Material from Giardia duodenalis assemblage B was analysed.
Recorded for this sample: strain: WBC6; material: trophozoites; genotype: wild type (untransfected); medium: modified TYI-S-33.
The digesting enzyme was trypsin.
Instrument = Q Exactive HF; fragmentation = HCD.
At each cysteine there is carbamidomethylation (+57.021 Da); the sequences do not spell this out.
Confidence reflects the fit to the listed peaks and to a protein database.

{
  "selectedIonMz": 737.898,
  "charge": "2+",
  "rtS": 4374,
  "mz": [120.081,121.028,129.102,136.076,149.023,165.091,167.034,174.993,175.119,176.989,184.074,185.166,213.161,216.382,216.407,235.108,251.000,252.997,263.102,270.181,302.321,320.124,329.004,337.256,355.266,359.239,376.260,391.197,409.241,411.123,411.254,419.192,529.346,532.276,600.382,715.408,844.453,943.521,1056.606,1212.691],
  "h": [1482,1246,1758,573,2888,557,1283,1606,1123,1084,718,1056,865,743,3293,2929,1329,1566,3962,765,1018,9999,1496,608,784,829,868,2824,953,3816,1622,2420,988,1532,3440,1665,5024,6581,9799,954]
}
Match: DFGVLVEDAGIALR
ID confidence: very strong
Modifications: none | Molecular formula: C66H107N17O21 | Monoisotopic mass: 1473.7827 Da | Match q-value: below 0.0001 | Measured neutral mass: 1473.781 Da | Stretches of unproven order: D1-F2, G10-I11, A12-L13
What each peak is:
| m/z | ion |
|---|---|
| 120.081 | F immonium |
| 175.119 | y1 |
| 185.166 | VL-CO internal |
| 213.161 | VL internal |
| 235.108 | a2 |
| 263.102 | b2 |
| 270.181 | GVL internal |
| 320.124 | b3 |
| 359.239 | y3 |
| 391.197 | a4 |
| 419.192 | b4 |
| 529.346 | y5 |
| 532.276 | b5 |
| 600.382 | y6 |
| 715.408 | y7 |
| 844.453 | y8 |
| 943.521 | y9 |
| 1056.606 | y10 |
| 1212.691 | y12 |